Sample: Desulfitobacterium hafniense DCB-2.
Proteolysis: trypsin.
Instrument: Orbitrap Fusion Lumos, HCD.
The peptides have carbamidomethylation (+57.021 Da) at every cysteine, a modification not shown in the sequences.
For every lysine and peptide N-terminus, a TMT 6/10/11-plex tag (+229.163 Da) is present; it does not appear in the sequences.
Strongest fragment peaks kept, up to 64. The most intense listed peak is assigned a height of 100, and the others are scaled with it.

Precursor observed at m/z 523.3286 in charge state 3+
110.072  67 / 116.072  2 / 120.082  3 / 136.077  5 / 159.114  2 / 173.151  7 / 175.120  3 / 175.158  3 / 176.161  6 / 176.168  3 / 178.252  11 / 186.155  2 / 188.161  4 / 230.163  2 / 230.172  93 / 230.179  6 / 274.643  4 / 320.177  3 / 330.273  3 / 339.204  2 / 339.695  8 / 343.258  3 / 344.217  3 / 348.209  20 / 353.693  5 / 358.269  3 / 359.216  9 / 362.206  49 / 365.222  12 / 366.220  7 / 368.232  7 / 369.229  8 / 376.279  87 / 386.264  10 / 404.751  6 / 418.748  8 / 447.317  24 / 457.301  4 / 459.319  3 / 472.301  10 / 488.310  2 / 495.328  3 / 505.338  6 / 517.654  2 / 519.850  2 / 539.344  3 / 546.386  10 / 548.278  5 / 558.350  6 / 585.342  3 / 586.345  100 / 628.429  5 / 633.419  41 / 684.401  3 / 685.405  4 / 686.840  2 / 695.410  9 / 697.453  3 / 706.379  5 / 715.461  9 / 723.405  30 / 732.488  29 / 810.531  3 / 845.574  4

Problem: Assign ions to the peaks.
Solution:
y1	376.279
y2	447.317
y3	546.386
y4	633.419
y5	732.488
y6	845.574
b1	359.216
b2	472.301
b3	586.345
b4	723.405
b4++	362.206
b5++	418.748
y1-H2O	358.269
y5-NH3	715.461
b4-NH3	706.379
b4-NH3++	353.693
a3	558.350
a4	695.410
precursor-NH3+++	517.654
immonium H	110.072
intact tag	230.172

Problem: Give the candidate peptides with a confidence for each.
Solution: EINHLVSVAK (0.99)

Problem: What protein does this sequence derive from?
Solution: HpcH/HpaI aldolase (Dhaf_2073, B8FRX2), residues 51 to 60.

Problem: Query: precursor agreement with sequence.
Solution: The m/z should be 523.3239 in theory, so the error is +8.9 ppm.